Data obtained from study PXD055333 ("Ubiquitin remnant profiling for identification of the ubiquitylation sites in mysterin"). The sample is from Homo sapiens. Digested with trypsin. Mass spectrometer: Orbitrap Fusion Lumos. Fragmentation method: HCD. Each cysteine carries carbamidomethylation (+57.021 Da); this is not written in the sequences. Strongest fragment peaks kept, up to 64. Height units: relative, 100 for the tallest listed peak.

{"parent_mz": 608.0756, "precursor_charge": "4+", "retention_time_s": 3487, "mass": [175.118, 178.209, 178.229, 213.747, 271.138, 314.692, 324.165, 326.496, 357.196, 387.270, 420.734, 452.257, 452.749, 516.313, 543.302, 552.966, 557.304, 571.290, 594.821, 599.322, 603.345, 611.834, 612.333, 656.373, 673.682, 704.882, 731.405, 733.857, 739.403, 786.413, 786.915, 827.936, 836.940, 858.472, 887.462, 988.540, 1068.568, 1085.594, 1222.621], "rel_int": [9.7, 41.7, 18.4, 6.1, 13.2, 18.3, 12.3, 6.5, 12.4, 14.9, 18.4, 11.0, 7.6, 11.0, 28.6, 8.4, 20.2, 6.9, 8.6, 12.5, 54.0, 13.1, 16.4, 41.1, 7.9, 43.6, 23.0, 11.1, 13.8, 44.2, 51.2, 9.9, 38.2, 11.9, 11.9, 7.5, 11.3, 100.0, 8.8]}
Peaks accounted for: 175.118 -> y1+, 387.270 -> y3+, 516.313 -> y4+, 603.345 -> y5+, 731.405 -> y6+, 988.540 -> y9+, 1085.594 -> y10+, 543.302 -> y10++, 611.834 -> y11++, 704.882 -> y13++, 786.413 -> y14++, 836.940 -> y15++, 887.462 -> y16++, 557.304 -> b5+, 656.373 -> b6+, 858.472 -> b8+, 357.196 -> y6-H2O++, 1068.568 -> y10-NH3+, 827.936 -> y15-H2O++, 739.403 -> b7-H2O+, 420.734 -> b8-H2O++, 324.165 -> SVH internal, 612.333 -> y11++ isotope, 786.915 -> y14++ isotope
First choice: LK(gg)GSGVTTYSVHPGTVQSELVR 99%
Modified residues: a diglycine remnant of ubiquitin on K2; Theoretical neutral mass: 2428.2710 Da; Error: +0.9 ppm; Bond coverage: 13 of 21; Taxon: Homo sapiens; Measured neutral mass: 2428.273 Da; Order not fixed by the main ion series: L1-G5, S10-V11, G14-V16, L20-V21